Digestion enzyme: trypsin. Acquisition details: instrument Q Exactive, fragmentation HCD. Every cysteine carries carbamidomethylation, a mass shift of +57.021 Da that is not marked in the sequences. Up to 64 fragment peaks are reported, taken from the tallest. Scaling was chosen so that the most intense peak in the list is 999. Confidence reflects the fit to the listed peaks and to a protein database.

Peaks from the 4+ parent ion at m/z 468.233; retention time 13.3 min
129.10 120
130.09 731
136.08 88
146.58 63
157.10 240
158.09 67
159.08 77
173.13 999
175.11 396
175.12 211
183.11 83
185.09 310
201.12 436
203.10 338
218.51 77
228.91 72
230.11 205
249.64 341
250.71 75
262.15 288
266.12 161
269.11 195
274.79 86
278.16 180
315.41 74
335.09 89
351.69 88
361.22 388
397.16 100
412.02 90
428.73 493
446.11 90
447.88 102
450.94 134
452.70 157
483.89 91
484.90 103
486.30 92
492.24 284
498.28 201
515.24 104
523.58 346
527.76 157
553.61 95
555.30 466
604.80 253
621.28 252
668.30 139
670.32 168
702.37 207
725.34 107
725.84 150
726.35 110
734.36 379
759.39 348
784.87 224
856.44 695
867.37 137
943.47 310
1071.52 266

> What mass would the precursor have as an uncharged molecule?
1868.903 Da, i.e. (m/z − 1.00728) × 4.

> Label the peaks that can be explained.
175.12 -> y1 +R; 262.15 -> y2 +S; 361.22 -> y3 +V; 498.28 -> y4 +H; 249.64 -> y4 2+; 555.30 -> y5 +G; 278.16 -> y5 2+; 702.37 -> y6 +F; 351.69 -> y6 2+; 759.39 -> y7 +G; 856.44 -> y8 +P; 428.73 -> y8 2+; 943.47 -> y9 +S; 1071.52 -> y10 +Q; 604.80 -> y11 2+ +H; 670.32 -> y12 2+ +M; 784.87 -> y14 2+ +TQ; 523.58 -> y14 3+; 203.10 -> b2 +TT; 158.09 -> y1-NH3; 527.76 -> y10-NH3 2+; 725.34 -> y13-H2O 2+; 725.84 -> y13-NH3 2+; 185.09 -> b2-H2O; 175.11 -> a2; 173.13 -> int TV-CO; 183.11 -> int TV-H2O; 201.12 -> int TV; 230.11 -> int TQ; 266.12 -> int HQ; 269.11 -> int MH; 397.16 -> int QMH

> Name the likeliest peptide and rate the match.
TTVTQMHQSPGFGHVSR (99%)

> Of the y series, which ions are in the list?
y1, y2, y3, y4, y5, y6, y7, y8, y9, y10, y11, y12 and y14.

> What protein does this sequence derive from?
Probable receptor-like protein kinase At1g49730 (At1g49730, Q9FX99, Arabidopsis thaliana), residues 122 to 138 (other genes whose proteins hold it: 4).

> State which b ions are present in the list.
b2.